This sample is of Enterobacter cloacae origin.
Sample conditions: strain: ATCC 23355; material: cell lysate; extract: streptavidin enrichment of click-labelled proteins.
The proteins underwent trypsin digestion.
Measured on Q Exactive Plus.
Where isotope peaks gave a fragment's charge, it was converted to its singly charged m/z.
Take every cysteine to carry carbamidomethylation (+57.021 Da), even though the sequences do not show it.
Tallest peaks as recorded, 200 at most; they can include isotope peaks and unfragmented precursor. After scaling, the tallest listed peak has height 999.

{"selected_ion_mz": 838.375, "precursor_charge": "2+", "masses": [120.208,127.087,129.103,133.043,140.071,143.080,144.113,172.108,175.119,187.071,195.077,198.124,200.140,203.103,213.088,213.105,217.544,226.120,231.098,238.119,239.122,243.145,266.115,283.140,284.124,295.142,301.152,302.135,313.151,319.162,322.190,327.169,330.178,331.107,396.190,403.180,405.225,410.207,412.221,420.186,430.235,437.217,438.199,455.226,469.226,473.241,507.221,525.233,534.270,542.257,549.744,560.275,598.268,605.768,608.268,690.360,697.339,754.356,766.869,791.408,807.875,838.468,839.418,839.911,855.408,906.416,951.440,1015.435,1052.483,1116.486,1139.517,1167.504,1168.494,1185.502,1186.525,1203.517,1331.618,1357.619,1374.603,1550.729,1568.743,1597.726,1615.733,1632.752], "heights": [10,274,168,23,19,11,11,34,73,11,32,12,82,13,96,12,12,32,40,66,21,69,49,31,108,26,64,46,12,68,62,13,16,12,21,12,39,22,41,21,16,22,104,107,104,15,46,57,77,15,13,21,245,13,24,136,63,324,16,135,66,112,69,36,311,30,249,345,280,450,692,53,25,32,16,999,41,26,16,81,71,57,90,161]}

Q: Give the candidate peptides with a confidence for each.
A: ETAK(+43.01)STCTGVEM(+15.99)FR
Estimated confidence: strong, 90%

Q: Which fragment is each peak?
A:
mz,ion
133.043,C(cam) immonium
175.119,y1+
203.103,a2+
213.088,b2-H2O+
231.098,b2+
243.145,internal AK(+43.01)
284.124,b3-H2O+
302.135,b3+
322.190,y2+
330.178,internal AK(+43.01)S
405.225,y3-CH4SO+
455.226,b4-H2O+
469.226,y3+
473.241,b4+
534.270,y4-CH4SO+
542.257,b5-H2O+
549.744,y9-H2O++
560.275,b5+
598.268,y4+
690.360,y6-CH4SO+
697.339,y5+
754.356,y6+
791.408,y7-CH4SO+
855.408,y7+
951.440,y8-CH4SO+
1015.435,y8+
1052.483,y9-CH4SO+
1116.486,y9+
1139.517,y10-CH4SO+
1185.502,y10-H2O+
1203.517,y10+
1374.603,y11+

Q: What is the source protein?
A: Elongation factor Tu (tuf, A0A6S5JRU8), residues 250 to 263; it is shared, with other genes numbering 2.

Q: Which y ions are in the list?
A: y1, y2, y3, y4, y5, y6, y7, y8, y9, y10 and y11.

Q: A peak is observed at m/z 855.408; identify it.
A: The ion y7+ gives the peak at m/z 855.408; it corresponds to the last 7 residues (TGVEMFR), charge 1+.